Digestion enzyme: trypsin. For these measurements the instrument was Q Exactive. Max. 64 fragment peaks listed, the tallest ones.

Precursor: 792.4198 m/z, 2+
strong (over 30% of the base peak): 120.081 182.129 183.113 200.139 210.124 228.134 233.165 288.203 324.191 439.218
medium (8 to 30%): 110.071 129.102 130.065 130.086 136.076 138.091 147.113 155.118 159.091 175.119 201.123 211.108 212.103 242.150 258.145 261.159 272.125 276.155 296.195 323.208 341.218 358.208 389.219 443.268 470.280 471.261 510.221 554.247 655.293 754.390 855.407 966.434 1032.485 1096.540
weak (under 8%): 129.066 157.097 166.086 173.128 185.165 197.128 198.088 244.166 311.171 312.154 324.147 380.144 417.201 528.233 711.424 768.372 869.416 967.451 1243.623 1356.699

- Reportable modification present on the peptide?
  No reportable modification.

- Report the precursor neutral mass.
  The expression (m/z − 1.00728) × 2 evaluates to 1582.825 Da.

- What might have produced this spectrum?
  QVIFLQSLTDYEK (prob. 0.99)

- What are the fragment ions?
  [(120.081, "imm. F"), (129.102, "y1-18"), (130.086, "y1-17"), (136.076, "imm. Y"), (147.113, "y1"), (173.128, "int SL-28"), (183.113, "int SL-18"), (200.139, "a2"), (201.123, "int SL"), (210.124, "b2-18"), (211.108, "b2-17"), (228.134, "b2"), (233.165, "int IF-28"), (242.150, "int LQ"), (258.145, "y2-18"), (261.159, "int IF"), (276.155, "y2"), (323.208, "b3-18"), (324.191, "b3-17"), (341.218, "b3"), (380.144, "int TDY"), (389.219, "int FLQ"), (439.218, "y3"), (470.280, "b4-18"), (471.261, "b4-17"), (554.247, "y4"), (655.293, "y5"), (711.424, "b6-18"), (768.372, "y6"), (855.407, "y7"), (966.434, "y8-17"), (1243.623, "y10"), (1356.699, "y11")]

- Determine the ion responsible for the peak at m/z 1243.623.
  Ion y10 is the peak at m/z 1243.623: the last 10 residues (FLQSLTDYEK), charge 1+.

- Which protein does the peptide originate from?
  Peptidase M20/M25/M40 family protein (BG04_2619, A0A0B6AJM8), residues 220 to 232.

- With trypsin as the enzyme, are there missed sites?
  No site was missed.

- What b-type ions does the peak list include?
  b2 and b3.